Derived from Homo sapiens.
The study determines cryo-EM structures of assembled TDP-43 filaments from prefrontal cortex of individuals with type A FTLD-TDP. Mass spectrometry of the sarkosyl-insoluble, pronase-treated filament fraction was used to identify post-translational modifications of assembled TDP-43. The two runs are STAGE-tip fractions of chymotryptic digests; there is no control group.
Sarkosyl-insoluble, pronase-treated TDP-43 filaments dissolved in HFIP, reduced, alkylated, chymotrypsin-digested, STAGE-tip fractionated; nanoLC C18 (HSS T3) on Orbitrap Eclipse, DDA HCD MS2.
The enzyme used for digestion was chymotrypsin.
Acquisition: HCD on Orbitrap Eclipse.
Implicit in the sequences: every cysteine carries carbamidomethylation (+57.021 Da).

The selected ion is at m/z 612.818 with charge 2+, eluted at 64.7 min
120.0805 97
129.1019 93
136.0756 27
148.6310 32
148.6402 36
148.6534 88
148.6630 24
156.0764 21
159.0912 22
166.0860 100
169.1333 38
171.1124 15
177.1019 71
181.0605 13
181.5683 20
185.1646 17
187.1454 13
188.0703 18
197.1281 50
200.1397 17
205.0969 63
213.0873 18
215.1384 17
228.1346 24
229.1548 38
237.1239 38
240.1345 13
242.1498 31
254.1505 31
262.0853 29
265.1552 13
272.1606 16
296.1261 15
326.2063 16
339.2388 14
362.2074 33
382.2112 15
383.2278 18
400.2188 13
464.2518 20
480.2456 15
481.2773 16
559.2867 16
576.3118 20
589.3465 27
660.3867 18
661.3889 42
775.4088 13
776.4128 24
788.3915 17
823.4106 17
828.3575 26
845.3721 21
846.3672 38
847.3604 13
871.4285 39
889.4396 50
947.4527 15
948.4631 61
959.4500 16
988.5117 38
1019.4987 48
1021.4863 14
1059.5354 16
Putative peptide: KIGYNPDTVAF [high]
PTMs: none | Intensity explained: 26% | Residues the ladder does not order: K1-N5, P6-D7
Fragment ions: 120.0805 F immonium, 136.0756 Y immonium, 166.0860 y1, 237.1239 y2, 254.1505 int TVA-H2O, 272.1606 int TVA, 559.2867 b5-NH3, 576.3118 b5, 788.3915 b7, 871.4285 b8-H2O, 889.4396 b8, 988.5117 b9, 1059.5354 b10